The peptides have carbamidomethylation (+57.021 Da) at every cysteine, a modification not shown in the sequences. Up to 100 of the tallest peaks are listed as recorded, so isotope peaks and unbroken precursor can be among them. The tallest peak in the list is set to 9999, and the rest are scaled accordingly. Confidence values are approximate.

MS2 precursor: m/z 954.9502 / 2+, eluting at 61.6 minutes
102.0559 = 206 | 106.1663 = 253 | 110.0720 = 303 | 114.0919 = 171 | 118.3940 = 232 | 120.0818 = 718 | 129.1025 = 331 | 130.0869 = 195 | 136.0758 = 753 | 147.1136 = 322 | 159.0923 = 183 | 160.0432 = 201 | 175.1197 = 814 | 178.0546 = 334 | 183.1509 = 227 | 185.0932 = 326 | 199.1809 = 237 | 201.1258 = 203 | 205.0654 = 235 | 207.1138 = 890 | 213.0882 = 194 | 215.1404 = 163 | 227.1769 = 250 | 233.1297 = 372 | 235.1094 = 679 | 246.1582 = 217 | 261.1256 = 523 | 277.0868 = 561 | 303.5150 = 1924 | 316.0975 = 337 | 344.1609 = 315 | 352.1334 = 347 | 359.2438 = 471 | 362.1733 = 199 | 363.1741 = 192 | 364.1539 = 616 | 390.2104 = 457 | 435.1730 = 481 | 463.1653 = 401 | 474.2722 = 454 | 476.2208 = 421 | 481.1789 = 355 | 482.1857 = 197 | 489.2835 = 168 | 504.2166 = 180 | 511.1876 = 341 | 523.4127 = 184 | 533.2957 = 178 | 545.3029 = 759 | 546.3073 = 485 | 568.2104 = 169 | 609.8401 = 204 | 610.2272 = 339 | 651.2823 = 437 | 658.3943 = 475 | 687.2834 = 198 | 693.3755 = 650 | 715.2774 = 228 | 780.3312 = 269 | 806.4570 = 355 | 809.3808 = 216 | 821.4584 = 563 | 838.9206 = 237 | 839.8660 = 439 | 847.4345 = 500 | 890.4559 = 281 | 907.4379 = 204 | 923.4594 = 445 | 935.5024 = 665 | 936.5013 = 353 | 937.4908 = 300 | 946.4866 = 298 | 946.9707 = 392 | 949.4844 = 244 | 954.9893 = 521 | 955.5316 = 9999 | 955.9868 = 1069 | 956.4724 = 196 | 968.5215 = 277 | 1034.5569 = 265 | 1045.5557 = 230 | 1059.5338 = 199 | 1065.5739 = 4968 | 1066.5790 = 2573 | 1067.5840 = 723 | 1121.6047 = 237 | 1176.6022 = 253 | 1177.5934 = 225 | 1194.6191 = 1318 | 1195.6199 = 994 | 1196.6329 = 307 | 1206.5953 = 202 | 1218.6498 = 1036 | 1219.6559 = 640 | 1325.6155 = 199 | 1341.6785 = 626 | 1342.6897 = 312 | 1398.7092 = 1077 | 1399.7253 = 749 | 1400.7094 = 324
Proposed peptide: AYEM(+15.99)GFEPFYIADLAR [very strong]
Mods: oxidation on M4
Chemical formula: C89H125N19O26S
Calculated mass: 1907.8764 Da
Mass error: +5.0 ppm
Backbone bonds with an ion: 14 of 15
Order not shown by the fragments: A1-Y2
Peak identities:
175.1197: y1 +R
246.1582: y2 +A
359.2438: y3 +L
474.2722: y4 +D
545.3029: y5 +A
658.3943: y6 +I
821.4584: y7 +Y
968.5215: y8 +F
1065.5739: y9 +P
533.2957: y9++
1194.6191: y10 +E
1341.6785: y11 +F
1398.7092: y12 +G
235.1094: b2 +AY
364.1539: b3 +E
511.1876: b4 +M(+15.99)
568.2104: b5 +G
715.2774: b6 +F
1176.6022: y10-H2O
651.2823: b6-CH4SO
207.1138: a2
687.2834: a6
205.0654: int(M(+15.99)G)
277.0868: int(EM(+15.99))
352.1334: int(M(+15.99)GF)
481.1789: int(EM(+15.99)GF)
102.0559: imm E
120.0818: imm F
136.0758: imm Y
482.1857: int(EM(+15.99)GF) iso1
546.3073: y5 iso1
1066.5790: y9 iso1
1067.5840: y9 iso2
1195.6199: y10 iso1
1196.6329: y10 iso2
1342.6897: y11 iso1

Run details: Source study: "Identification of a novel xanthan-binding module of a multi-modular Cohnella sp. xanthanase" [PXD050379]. The sample originates from Cohnella sp. The sample: strain: 56 VKM B-36720; genome: JAZDQE000000000; material: culture supernatant (secretome); extract: in-gel tryptic digest. The protein sample was treated with trypsin for digestion. The peptide ions were fragmented by HCD; the mass spectrometer was Q Exactive HF.